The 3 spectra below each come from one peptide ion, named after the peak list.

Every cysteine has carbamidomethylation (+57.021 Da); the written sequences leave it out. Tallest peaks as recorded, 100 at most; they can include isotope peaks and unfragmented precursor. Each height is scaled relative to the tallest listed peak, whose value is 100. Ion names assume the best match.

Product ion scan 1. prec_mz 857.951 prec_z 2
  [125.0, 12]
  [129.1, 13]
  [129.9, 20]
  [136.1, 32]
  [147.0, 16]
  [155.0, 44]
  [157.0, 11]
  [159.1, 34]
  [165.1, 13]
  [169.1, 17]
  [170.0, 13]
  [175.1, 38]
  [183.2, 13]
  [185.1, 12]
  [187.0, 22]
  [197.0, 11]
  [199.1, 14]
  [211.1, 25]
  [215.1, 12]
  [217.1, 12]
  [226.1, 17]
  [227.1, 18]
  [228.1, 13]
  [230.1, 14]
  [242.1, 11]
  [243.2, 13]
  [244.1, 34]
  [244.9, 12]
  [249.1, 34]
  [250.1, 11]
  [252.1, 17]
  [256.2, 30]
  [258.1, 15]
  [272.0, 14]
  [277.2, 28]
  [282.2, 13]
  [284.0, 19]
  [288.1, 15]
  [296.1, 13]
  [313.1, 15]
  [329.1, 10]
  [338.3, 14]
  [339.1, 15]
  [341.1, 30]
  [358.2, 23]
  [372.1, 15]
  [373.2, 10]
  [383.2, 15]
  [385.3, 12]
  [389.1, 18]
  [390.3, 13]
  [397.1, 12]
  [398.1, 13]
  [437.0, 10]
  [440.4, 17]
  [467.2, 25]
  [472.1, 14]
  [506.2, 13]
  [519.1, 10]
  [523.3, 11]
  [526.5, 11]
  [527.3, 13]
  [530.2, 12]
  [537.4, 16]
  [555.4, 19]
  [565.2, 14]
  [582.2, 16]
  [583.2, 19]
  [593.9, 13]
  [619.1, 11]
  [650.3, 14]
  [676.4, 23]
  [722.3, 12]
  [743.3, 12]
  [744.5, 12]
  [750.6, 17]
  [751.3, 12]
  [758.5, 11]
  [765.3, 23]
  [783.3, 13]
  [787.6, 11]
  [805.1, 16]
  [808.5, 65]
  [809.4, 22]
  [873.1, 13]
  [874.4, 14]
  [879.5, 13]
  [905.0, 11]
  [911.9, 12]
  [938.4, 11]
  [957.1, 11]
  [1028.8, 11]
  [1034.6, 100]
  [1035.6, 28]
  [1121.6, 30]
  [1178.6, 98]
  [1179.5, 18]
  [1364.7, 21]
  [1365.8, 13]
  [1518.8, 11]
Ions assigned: 136.1 = Y immonium, 159.1 = W immonium, 169.1 = a2, 175.1 = y1, 197.0 = b2, 226.1 = a3, 338.3 = y2, 537.4 = b5, 808.5 = y6, 809.4 = y6 isotope, 1034.6 = y8, 1035.6 = y8 isotope, 1121.6 = y9, 1178.6 = y10, 1179.5 = y10 isotope, 1364.7 = y11, 1365.8 = y11 isotope, 1518.8 = y13
Leading candidate: VPGPWGSPEPFLLYR [99%]
Formula: C84H119N19O20 | Explained intensity: 31% | Bond coverage: 8 of 14

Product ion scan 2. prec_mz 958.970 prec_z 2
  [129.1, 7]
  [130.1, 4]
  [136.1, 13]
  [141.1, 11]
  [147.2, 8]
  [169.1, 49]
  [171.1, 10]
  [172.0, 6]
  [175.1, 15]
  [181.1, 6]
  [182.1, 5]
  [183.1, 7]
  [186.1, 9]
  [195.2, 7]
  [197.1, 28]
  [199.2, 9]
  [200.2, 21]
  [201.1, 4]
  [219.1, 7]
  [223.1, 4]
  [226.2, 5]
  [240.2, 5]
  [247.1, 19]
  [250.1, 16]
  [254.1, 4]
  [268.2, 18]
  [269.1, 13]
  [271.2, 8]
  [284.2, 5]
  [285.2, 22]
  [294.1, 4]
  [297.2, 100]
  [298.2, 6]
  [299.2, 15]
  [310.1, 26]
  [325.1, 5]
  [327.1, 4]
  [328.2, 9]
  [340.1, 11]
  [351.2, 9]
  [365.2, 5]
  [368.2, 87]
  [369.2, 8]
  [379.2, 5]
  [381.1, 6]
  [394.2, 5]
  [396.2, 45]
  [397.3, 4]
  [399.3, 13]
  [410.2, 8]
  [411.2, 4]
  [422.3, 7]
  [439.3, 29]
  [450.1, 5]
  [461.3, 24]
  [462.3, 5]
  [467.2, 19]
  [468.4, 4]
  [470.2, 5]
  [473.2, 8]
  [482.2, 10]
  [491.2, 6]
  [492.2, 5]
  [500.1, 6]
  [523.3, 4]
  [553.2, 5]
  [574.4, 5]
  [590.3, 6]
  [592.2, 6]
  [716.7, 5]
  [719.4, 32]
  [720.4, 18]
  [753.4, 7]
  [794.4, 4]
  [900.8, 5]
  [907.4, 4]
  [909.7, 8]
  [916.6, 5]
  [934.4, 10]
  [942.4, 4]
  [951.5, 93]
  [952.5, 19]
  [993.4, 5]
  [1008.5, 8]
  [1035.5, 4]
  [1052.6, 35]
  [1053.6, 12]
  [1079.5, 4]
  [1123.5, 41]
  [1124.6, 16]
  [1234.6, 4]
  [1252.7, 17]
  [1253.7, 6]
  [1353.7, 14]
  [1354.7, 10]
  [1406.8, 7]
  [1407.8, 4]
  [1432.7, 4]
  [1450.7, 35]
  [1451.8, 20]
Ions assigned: 136.1 = Y immonium, 169.1 = a2, 175.1 = y1, 197.1 = b2, 240.2 = a3, 250.1 = b3-H2O, 268.2 = b3, 285.2 = y2-H2O, 368.2 = a4, 379.2 = b4-NH3, 396.2 = b4, 397.3 = b4 isotope, 439.3 = a5, 461.3 = y4, 462.3 = y4 isotope, 467.2 = b5, 468.4 = b5 isotope, 590.3 = y5, 753.4 = y6, 794.4 = b8, 934.4 = y8-NH3, 951.5 = y8, 952.5 = y8 isotope, 1052.6 = y9, 1053.6 = y9 isotope, 1123.5 = y10, 1124.6 = y10 isotope, 1234.6 = y11-H2O, 1252.7 = y11, 1253.7 = y11 isotope, 1353.7 = y12, 1354.7 = y12 isotope, 1432.7 = y13-H2O, 1450.7 = y13, 1451.8 = y13 isotope
Leading candidate: VPAQAPTEATPTYETGQR [99%]
Formula: C82H129N23O30 | Explained intensity: 55% | Bond coverage: 13 of 17

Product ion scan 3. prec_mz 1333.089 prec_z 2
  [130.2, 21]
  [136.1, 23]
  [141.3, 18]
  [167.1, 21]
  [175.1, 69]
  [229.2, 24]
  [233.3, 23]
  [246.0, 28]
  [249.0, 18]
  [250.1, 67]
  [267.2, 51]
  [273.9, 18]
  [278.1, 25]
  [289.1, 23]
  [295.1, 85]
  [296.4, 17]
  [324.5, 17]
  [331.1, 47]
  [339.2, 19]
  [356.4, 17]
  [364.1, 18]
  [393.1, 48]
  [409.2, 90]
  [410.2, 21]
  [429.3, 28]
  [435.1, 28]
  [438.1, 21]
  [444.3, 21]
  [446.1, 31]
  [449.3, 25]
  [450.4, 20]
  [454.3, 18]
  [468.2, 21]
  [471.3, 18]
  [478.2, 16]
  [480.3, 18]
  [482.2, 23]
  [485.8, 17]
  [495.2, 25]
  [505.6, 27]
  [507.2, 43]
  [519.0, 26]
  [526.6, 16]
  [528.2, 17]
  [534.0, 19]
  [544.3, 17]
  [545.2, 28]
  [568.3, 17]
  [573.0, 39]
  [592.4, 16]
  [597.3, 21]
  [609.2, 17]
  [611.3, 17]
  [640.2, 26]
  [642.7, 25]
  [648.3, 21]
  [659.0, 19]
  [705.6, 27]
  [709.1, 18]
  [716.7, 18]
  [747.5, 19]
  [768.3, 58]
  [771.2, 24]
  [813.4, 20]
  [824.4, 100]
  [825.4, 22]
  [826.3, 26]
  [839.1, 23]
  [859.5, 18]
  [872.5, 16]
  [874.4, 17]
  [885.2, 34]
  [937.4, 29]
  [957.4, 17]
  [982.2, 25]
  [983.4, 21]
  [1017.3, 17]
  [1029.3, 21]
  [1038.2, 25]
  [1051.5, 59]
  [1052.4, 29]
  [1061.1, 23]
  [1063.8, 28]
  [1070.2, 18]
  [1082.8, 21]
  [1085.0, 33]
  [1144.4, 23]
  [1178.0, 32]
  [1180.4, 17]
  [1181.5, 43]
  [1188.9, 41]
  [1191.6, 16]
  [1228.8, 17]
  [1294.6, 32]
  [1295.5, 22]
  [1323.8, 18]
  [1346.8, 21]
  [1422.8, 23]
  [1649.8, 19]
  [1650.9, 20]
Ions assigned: 136.1 = Y immonium, 175.1 = y1, 246.0 = y2, 267.2 = a2, 295.1 = b2, 393.1 = y3, 409.2 = b3, 410.2 = b3 isotope, 507.2 = y4, 771.2 = b6-H2O, 824.4 = y7, 825.4 = y7 isotope, 874.4 = a7, 937.4 = y8, 1017.3 = b8, 1051.5 = y9, 1052.4 = y9 isotope, 1180.4 = y10
Leading candidate: FFNYCGLDPEELENLGMENFAR [99%]
Formula: C118H169N29O38S2 | Explained intensity: 29% | Bond coverage: 11 of 21

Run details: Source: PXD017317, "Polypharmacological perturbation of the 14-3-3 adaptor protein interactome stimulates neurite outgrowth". The material is from Rattus norvegicus. enzyme=trypsin. Which instrument? Orbitrap Fusion. The fragment scans are low resolution (about ±0.5 m/z).